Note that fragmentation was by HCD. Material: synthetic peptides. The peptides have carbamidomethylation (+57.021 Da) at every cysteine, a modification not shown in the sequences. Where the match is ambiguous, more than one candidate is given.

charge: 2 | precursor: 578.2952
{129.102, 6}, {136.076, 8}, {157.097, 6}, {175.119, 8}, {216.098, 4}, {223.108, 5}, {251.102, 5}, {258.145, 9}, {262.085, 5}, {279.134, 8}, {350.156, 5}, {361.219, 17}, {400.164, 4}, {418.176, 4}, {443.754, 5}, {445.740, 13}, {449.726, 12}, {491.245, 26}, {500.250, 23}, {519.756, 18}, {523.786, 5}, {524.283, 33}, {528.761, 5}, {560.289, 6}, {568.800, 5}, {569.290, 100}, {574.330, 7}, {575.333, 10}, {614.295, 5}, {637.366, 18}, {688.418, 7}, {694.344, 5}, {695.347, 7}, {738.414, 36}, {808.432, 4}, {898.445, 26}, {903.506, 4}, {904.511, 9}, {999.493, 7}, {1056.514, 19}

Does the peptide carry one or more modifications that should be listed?
No, none.

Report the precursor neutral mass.
It comes to 1154.576 Da, via (m/z − 1.00728) × 2.

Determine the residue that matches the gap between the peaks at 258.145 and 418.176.
The interval measures 160.031 and matches cysteine (C) with carbamidomethylation, residue mass 160.031.

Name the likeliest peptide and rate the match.
VGTCTLYSVR
Confidence in the match: 0.99
Other possibilities: none found

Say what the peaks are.
569.290: precursor-H2O++; 738.414: y6; 524.283: y4; 898.445: y7; 491.245: y8-H2O++; 500.250: y8++; 1056.514: y9; 519.756: y9-H2O++; 637.366: y5; 361.219: y3; 449.726: y7++; 258.145: b3; 136.076: imm(Y); 175.119: y1; 999.493: y8; 157.097: b2; 129.102: a2; 528.761: y9++; 614.295: b6-H2O; 262.085: TC internal; 223.108: YS-CO internal; 251.102: YS internal; 418.176: b4; 400.164: b4-H2O

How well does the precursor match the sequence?
Computed m/z 578.2950, giving +0.4 ppm error.

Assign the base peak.
Ion precursor-H2O++ is the peak at m/z 569.290: the whole peptide after loss of water.

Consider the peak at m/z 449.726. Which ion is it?
What appears at m/z 449.726 is y7++, namely the last 7 residues (CTLYSVR), charge 2+.